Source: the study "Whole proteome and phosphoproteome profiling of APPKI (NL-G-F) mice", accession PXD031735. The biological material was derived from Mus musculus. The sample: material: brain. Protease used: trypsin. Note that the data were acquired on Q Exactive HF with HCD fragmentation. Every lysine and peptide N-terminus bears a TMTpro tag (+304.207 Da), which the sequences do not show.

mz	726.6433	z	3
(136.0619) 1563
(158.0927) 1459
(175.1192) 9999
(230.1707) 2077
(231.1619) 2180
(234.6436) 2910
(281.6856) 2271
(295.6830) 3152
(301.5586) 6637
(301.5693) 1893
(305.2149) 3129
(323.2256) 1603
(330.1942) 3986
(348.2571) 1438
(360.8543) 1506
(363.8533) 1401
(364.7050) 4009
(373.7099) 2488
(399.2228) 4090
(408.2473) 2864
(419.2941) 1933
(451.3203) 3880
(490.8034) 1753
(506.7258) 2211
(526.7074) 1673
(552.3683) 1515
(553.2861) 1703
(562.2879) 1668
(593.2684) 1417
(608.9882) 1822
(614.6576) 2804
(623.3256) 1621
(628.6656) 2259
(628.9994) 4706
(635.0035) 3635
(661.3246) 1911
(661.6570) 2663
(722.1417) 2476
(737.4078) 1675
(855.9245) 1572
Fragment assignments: 175.1192 = y1 +R, 234.6436 = y3++ +HR, 399.2228 = y6++ +ISE, 231.1619 = b1++ +R, 295.6830 = b2++ +E, 158.0927 = y1-NH3, 330.1942 = b3-H3PO4++, 305.2149 = whole tag
Hits:
* RES(+79.97)S(+79.97)VY(+79.97)DISEHRR	0.50
* RES(+79.97)SVY(+79.97)DIS(+79.97)EHRR	0.30
* RESS(+79.97)VY(+79.97)DIS(+79.97)EHRR	0.10
The peaks do not settle the modification site.
Protein match: Glutamate receptor ionotropic, NMDA 2B (Grin2b, Q01097)
Position in protein: 927-939
Neutral mass: 2176.908 Da